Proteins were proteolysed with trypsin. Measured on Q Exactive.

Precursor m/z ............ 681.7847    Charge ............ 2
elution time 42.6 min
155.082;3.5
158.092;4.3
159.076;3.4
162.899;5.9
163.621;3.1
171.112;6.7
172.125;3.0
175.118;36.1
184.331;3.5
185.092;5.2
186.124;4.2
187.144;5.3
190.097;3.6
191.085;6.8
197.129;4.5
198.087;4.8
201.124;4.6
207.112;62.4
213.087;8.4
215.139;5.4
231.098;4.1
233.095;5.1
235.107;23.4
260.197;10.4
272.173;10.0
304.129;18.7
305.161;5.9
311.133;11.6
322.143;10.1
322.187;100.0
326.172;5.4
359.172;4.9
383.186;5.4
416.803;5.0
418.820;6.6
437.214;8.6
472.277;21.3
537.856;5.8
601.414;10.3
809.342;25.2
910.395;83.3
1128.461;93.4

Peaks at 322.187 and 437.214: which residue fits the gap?
The residue matching the gap of 115.027 is aspartate (D), residue mass 115.027.

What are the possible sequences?
1. AYSMTENEDFR (confidence 0.99)

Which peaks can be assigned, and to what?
{"y1": 175.118, "y2": 322.187, "y3": 437.214, "y6": 809.342, "y7": 910.395, "y9": 1128.461, "b2": 235.107, "b3": 322.143, "y1-NH3": 158.092, "y2-NH3": 305.161, "b3-H2O": 304.129, "a2": 207.112, "TE-H2O internal": 213.087, "TE internal": 231.098, "MT internal": 233.095}

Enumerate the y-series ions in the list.
y1, y2, y3, y6, y7 and y9.

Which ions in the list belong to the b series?
b2 and b3.

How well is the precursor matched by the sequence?
The theoretical m/z is 681.7852, which gives an error of -0.7 ppm.

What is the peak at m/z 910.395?
Ion: y7. m/z: 910.395. Corresponds to the last 7 residues (TENEDFR), charge 1+.